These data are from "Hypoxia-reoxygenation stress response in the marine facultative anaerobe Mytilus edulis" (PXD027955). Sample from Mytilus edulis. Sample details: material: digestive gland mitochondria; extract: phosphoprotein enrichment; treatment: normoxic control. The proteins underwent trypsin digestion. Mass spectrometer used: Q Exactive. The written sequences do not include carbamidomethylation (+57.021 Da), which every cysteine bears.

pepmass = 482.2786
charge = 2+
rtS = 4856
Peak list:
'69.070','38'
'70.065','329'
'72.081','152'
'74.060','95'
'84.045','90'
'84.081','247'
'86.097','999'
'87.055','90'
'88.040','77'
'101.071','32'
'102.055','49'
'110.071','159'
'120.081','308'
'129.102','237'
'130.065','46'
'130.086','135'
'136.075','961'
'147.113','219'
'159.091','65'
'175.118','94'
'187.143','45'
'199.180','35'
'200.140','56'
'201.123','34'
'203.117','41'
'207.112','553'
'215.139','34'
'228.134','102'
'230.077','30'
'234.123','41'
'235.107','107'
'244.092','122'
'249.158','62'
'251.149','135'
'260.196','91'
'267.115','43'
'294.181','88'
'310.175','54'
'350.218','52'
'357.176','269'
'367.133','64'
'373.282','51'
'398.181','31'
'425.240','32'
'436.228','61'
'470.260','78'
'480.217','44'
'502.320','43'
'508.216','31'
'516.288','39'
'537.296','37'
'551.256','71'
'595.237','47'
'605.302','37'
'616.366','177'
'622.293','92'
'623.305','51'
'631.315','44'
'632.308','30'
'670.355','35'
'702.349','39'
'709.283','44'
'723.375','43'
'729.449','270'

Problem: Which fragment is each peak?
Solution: 147.11 = y1 | 260.20 = y2 | 373.28 = y3 | 502.32 = y4 | 616.37 = y5 | 729.45 = y6 | 235.11 = b2 | 129.10 = y1-18 | 130.09 = y1-17 | 207.11 = a2 | 200.14 = int. IN-28 | 228.13 = int. IN | 244.09 = int. NE | 357.18 = int. INE | 470.26 = int. INEL | 84.05 = imm. E-18 | 84.08 = imm. K-17 | 86.10 = imm. L/I | 87.06 = imm. N | 102.06 = imm. E | 136.08 = imm. Y

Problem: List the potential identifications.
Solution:
1) AYINELLK: 0.99